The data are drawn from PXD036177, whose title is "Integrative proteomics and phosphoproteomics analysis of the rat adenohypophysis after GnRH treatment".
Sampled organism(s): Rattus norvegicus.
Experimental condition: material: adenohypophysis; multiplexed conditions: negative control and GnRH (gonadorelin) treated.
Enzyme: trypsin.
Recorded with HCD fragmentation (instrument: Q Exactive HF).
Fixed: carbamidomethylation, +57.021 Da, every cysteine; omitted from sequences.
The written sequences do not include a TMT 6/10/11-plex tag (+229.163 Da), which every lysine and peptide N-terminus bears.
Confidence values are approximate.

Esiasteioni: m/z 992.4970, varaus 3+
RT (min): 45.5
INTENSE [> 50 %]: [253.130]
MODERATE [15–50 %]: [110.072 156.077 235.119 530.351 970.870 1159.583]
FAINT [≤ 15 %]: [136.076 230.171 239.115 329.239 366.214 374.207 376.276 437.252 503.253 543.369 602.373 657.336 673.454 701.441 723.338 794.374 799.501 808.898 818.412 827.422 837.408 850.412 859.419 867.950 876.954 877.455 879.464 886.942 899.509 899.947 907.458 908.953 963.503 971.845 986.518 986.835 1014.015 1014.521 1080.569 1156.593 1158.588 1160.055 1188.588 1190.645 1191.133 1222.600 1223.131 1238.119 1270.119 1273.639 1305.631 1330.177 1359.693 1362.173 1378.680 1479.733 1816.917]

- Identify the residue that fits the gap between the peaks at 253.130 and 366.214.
  They sit 113.084 apart, and that matches leucine or isoleucine (L/I) (residue mass 113.084).

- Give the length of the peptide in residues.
  26 residues in total.

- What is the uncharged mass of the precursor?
  Mass (neutral) 2974.469 Da, computed as (m/z − 1.00728) × 3.

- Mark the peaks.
  y1 = 156.08, y2 = 253.13, y3 = 366.21, y4 = 437.25, y6 = 657.34, y10 = 1159.58, y12 = 1359.69, y16(2+) = 877.46, b4 = 602.37, b5 = 701.44, b7 = 963.50, b10 = 1222.60, b12 = 1378.68, b13 = 1479.73, b14(2+) = 808.90, b15(2+) = 859.42, b16 = 1816.92, b16(2+) = 908.95, b18(2+) = 1014.02, b21(2+) = 1188.59, b22(2+) = 1270.12, b23(2+) = 1305.63, b24(2+) = 1362.17, y2-H2O = 235.12, b7-CH4SO = 899.51, b10-CH4SO = 1158.59, b15-H2O(2+) = 850.41, b16-H2O(2+) = 899.95, internal TH = 239.12, internal PIY = 374.21, internal PIYE = 503.25, internal PIYEGY = 723.34, imm. H = 110.07, imm. Y = 136.08, whole tag = 230.17, b18(2+) 13C = 1014.52

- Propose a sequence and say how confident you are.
  1) TTGIVM[Oxidation]DSGDGVTHTVPIYEGYALPH, confident, 99%

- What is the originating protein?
  Actin, cytoplasmic 2 (Actg1, P63259), residues 148 to 173; the same sequence is also encoded elsewhere (other genes: 4).

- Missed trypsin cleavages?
  Count: 0.